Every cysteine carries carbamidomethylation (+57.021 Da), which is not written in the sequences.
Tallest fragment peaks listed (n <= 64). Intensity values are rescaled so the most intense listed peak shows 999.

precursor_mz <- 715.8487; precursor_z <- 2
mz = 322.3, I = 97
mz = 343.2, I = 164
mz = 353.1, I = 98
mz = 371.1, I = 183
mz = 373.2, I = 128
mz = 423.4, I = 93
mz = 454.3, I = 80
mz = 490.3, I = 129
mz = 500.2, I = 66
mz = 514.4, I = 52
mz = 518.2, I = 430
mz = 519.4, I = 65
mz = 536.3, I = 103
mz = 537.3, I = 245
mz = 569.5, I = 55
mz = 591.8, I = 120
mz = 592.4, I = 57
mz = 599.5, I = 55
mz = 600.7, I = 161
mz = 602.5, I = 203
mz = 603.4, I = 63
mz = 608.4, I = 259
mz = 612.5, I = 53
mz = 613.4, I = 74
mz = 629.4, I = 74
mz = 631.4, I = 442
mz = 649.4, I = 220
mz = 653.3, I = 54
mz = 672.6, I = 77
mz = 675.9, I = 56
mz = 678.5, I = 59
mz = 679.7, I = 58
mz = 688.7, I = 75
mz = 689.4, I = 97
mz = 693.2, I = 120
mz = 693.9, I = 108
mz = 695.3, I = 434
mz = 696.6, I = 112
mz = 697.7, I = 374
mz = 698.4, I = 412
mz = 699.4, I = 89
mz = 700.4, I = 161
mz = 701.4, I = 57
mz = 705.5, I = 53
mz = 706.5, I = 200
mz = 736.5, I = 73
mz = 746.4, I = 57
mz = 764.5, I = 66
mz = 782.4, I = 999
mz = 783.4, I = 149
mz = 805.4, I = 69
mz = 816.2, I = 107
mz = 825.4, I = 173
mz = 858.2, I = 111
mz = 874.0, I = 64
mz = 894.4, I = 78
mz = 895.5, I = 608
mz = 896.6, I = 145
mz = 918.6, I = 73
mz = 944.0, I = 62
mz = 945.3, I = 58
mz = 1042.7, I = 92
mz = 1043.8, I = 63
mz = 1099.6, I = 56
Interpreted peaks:
322.3,y2
371.1,b4-H2O
423.4,y3
518.2,b5-H2O
536.3,b5
537.3,y4
608.4,y5
631.4,b6-H2O
649.4,b6
695.3,y6
736.5,b7
764.5,y7-H2O
782.4,y7
783.4,y7 M+1
805.4,b8-H2O
894.4,b9
895.5,y8
896.6,y8 M+1
1042.7,y9
1043.8,y9 M+1
1099.6,y10
Suggested sequence: ETTGFLSSANTFR, high
Modified residues: none; Monoisotopic mass: 1429.6838 Da; Precursor mass error: -0.6 ppm; Intensity explained: 52%; Bond coverage: 9 of 12; Species: Trypanosoma brucei

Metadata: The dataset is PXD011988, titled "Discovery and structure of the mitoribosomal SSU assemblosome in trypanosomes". The sample originates from Trypanosoma brucei brucei TREU927. Experimental condition: strain: TREU927; material: affinity-purified mitoribosomal small subunit assembly intermediate. The digesting enzyme was trypsin. The peptides were measured on LTQ Orbitrap Elite. Fragments were measured at unit resolution, so match them within 0.5 m/z.